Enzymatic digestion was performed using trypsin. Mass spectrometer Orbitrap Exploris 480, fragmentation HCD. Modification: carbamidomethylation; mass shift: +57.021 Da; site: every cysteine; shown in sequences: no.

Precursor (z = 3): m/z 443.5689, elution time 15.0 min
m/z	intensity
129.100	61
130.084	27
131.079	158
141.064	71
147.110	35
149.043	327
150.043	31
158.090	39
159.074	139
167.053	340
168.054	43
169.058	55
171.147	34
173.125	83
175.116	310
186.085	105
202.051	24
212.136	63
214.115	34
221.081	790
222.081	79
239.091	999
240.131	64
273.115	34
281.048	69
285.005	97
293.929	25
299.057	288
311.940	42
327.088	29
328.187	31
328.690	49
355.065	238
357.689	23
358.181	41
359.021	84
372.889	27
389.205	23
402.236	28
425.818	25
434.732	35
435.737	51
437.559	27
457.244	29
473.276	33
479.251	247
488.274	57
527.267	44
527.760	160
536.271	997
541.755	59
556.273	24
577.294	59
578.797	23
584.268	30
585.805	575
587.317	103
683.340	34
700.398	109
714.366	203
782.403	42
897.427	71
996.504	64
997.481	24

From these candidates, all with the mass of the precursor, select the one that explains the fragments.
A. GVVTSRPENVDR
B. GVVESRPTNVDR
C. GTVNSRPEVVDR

C.

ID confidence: almost certain, 99%
Fragment matches:
175.116 → y(1)
389.205 → y(3)
488.274 → y(4)
714.366 → y(6)
357.689 → y(6)^2
435.737 → y(7)^2
479.251 → y(8)^2
536.271 → y(9)^2
585.805 → y(10)^2
159.074 → b(2)
158.090 → y(1)-NH3
273.115 → y(2)-NH3
527.267 → y(9)-H2O^2
527.760 → y(9)-NH3^2
577.294 → y(10)-NH3^2
141.064 → b(2)-H2O
240.131 → b(3)-H2O
131.079 → a(2)
437.559 → prec-H2O^3
457.244 → internal-VNSR